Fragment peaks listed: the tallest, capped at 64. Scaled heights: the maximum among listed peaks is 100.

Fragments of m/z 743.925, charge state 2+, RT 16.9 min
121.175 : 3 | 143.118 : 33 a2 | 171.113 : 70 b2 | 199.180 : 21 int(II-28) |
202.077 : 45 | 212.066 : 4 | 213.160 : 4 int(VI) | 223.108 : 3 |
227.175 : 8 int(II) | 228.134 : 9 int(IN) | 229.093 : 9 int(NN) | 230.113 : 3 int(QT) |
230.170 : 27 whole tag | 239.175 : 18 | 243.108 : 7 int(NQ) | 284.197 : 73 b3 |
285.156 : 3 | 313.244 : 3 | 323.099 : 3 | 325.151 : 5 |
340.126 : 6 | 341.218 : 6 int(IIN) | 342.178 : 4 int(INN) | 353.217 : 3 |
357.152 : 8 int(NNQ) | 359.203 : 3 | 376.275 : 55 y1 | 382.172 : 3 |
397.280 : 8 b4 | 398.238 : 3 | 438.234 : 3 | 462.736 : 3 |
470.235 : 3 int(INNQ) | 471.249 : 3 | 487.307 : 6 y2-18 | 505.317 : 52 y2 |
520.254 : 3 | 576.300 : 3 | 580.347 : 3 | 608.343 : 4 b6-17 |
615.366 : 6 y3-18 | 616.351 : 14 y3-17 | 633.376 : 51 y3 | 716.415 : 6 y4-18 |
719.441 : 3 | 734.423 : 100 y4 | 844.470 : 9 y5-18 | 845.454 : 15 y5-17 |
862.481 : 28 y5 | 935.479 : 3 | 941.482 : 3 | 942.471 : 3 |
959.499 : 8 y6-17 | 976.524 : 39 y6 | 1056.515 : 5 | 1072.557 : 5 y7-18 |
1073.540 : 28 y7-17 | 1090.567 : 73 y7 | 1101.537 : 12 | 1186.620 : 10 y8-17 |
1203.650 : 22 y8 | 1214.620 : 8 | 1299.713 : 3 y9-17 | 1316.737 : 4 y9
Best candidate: AVIINNQTQEK[TMT6plex]
How sure: near certain
Competing matches: none
PTMs: a TMT 6/10/11-plex tag on K11
Formula: C61[13C]4H112N17[15N]O21
Monoisotopic mass: 1485.8354 Da
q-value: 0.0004
Protein: Thioredoxin reductase (trxB, A0A411DKR9)
Residues: 220-230
Neutral mass: 1485.835 Da

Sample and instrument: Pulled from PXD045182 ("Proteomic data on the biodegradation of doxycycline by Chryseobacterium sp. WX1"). The sample analysed here came from Chryseobacterium sp. P567. Sample conditions: strain: WX1; material: cells; time: 24 h; medium: doxycycline degradation medium. Enzymatic digestion was performed using trypsin. Acquired on Orbitrap Exploris 480 with HCD.